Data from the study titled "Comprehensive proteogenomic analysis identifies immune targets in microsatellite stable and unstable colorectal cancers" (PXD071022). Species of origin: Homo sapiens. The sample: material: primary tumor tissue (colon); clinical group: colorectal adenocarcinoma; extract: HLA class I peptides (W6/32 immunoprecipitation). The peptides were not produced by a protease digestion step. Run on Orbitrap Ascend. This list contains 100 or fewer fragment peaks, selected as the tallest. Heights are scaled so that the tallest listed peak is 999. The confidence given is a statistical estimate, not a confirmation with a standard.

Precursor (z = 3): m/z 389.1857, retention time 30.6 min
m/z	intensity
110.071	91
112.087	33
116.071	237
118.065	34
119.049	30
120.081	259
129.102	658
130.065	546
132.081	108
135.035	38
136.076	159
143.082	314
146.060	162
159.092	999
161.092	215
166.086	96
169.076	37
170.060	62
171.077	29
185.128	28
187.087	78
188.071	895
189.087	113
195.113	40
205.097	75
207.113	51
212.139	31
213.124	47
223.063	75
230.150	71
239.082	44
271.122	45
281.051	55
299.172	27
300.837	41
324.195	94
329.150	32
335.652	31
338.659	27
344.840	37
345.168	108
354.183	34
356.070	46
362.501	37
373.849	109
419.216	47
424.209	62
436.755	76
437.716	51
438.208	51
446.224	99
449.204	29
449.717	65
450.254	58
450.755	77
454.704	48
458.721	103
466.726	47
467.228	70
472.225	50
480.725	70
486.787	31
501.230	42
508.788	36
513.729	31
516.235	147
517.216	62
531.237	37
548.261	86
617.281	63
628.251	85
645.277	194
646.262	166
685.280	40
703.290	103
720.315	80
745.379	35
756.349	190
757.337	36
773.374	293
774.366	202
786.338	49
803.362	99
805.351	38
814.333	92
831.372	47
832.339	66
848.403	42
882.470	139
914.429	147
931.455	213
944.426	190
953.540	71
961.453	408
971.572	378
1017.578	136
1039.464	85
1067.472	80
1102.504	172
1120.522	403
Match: STKEMRNNW
Assignment confidence: very high, 99%
Elemental formula: C48H76N16O16S
Theoretical neutral mass: 1164.5346 Da
Error: +0.6 ppm
Share of listed intensity explained: 14%
Bonds covered: 4 of 8
Protein's organism: Homo sapiens
Order not shown by the fragments: S1-T2, K3-E4, M5-N7
Assignments:
m/z 112.09: immonium R-NH3
m/z 161.09: a2
m/z 171.08: b2-H2O
m/z 187.09: y1-H2O
m/z 189.09: b2
m/z 205.10: y1
m/z 299.17: b3-H2O
m/z 424.21: b7 2+
m/z 446.22: b4
m/z 472.23: b8-H2O 2+
m/z 480.73: y7-NH3 2+
m/z 516.24: int(MRNN)
m/z 531.24: int(EMRN)
m/z 832.34: y6-NH3
m/z 944.43: b8-NH3
m/z 961.45: b8